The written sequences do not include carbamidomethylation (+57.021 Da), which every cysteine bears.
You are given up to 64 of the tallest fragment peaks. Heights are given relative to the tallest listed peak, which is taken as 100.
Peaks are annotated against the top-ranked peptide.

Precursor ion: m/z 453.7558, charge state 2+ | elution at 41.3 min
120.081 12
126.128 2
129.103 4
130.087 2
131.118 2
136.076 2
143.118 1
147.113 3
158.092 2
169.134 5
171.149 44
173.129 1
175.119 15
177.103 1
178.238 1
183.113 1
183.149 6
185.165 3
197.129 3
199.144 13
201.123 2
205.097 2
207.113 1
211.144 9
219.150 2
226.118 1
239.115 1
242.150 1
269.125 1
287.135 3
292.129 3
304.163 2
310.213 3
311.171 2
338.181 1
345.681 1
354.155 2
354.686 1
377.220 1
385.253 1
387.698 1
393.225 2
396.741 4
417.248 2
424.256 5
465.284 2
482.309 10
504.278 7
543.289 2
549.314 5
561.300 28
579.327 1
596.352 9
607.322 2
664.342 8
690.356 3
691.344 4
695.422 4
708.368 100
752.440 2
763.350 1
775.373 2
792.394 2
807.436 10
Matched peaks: 120.081 imm. F, 158.092 y1-NH3, 171.149 a2, 173.129 internal SI-CO, 175.119 y1, 177.103 internal FG-CO, 183.113 internal SI-H2O, 199.144 b2, 201.123 internal SI, 205.097 internal FG, 287.135 y2-NH3, 292.129 internal FGS, 304.163 y2, 345.681 y6-H2O²⁺, 354.686 y6²⁺, 417.248 y3, 504.278 y4, 543.289 y5-H2O, 561.300 y5, 690.356 y6-H2O, 691.344 y6-NH3, 708.368 y6, 807.436 y7
Rank 1: VVFGSIER
P(correct): 99%
Chemical formula: C41H67N11O12
Calculated monoisotopic mass: 905.4971 Da
Mass error: -0.0 ppm
Share of listed intensity explained: 68%
Cleavages seen: 7 of 7
Observed mass: 905.497 Da

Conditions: The sample was prepared from Moorella thermoacetica ATCC 39073. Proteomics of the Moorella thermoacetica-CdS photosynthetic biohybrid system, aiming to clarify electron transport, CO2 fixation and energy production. Proteolytic enzyme: trypsin. These are HCD spectra acquired on Orbitrap Fusion Lumos.